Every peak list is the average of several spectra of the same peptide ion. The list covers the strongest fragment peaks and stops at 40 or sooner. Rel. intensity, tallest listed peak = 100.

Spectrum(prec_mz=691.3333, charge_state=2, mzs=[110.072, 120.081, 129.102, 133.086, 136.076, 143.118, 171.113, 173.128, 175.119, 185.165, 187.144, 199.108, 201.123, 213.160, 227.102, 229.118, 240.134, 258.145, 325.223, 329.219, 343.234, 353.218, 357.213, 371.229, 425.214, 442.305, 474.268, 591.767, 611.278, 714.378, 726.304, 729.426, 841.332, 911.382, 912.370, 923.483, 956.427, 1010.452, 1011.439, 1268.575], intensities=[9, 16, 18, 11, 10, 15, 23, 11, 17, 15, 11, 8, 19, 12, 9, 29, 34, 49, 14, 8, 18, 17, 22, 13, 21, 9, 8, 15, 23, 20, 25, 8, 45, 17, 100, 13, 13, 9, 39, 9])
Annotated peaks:
175.12,y1
425.21,y3
611.28,y5
726.30,y6
841.33,y7
912.37,y8
1011.44,y9
1268.58,y12
171.11,b2
258.15,b3
371.23,b4
240.13,b3-H2O
353.22,b4-H2O
143.12,a2
343.23,a4
173.13,SL-CO internal
185.17,LV-CO internal
201.12,SL internal
213.16,LV internal
357.21,GSLV internal
136.08,imm. Y
Matches:
1. IGSLVAN[+0.9840]DADSYR - very strong
Modified residues: deamidation on N7 | Chemical formula: C58H92N16O23 | Order taken from the database: A9-D10, S11-Y12

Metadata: The sample was obtained from Escherichia coli. Method used for fragmentation: HCD.